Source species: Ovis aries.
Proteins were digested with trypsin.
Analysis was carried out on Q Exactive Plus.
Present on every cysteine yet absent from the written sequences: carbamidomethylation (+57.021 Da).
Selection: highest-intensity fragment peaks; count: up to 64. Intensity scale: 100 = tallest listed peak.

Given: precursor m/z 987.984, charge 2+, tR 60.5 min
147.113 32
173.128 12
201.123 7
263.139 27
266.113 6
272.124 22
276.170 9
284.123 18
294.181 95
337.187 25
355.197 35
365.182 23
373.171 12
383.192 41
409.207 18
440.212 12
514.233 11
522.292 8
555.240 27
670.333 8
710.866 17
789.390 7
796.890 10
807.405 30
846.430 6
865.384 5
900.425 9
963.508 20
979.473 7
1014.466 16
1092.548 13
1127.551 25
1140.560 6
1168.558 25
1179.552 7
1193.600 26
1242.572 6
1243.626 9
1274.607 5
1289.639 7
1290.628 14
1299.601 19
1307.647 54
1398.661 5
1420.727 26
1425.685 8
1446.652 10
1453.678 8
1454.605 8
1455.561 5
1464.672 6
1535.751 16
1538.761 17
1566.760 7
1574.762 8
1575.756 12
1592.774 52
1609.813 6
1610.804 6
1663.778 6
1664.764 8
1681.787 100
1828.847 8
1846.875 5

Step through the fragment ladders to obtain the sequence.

The precursor at m/z 987.984 with charge 2+ has a neutral mass of 1973.953 Da.

y ions in order from the C-terminus, measured from water plus a proton (19.018):
y1 147.113: +128.095 = K
y2 294.181: +147.068 = F
y3 409.207: +115.026 = D
y4 522.292: +113.085 = L/I
y ion 807.405: +285.113 = a gap that this step does not resolve
y ion 963.508: +156.103 = R
y ion 1092.548: +129.040 = E
y ion 1193.600: +101.052 = T
y ion 1307.647: +114.047 = N
y ion 1420.727: +113.080 = L/I
y ion 1535.751: +115.024 = D
y ion 1592.774: +57.023 = G
From the last y ion to the intact peptide (MH+): 382.19 = a gap that this step does not resolve

b ladder, read from the N-terminal end, beginning with a proton (1.007):
b ion 284.123: +283.116 = a gap that could be P + W
b ion 383.192: +99.069 = V
b ion 440.212: +57.020 = G
b ion 555.240: +115.028 = D
b ion 1168.558: +613.318 = a gap that this step does not resolve
b ion 1453.678: +285.120 = a gap that this step does not resolve
b ion 1566.760: +113.082 = L/I
b ion 1681.787: +115.027 = D
b ion 1828.847: +147.060 = F
Delta (MH+ - H2O - last b): 128.10 = K

These singly charged ions give only part of the sequence: <283.116>VGDLNTER<285.120>LDFK. Each L may be isoleucine.

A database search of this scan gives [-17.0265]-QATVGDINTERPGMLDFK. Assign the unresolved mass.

Gap 283.116 -> [-17.0265]-QAT (283.117)
Gap 285.120 -> PGM (285.115)
The whole peptide comes to 1973.952 Da, against 1973.953 measured.

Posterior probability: 99%
Ions assigned: 1681.787 [b16], 294.181 [y2], 1307.647 [y11], 1592.774 [y14], 383.192 [b4], 355.197 [a4], 147.113 [y1], 807.405 [y7], 555.240 [b6], 1420.727 [y12], 1193.600 [y10], 1168.558 [b11], 365.182 [b4-H2O], 272.124 [internal-VGD], 963.508 [y8], 284.123 [b3], 409.207 [y3], 710.866 [y12^2], 1538.761 [a15], 1535.751 [y13], 1092.548 [y9], 173.128 [internal-TV-CO], 1575.756 [y14-NH3], 373.171 [internal-TVGD], 440.212 [b5], 514.233 [internal-PGMLD], 796.890 [y14^2], 276.170 [y2-H2O], 522.292 [y4], 1828.847 [b17], 1664.764 [b16-NH3], 1453.678 [b14], 1574.762 [y14-H2O], 1425.685 [a14], 789.390 [y7-H2O], 201.123 [internal-TV], 1289.639 [y11-H2O], 1566.760 [b15], 979.473 [precursor-NH3^2], 1663.778 [b16-H2O], 266.113 [b3-H2O], 846.430 [y15^2], 1140.560 [a11]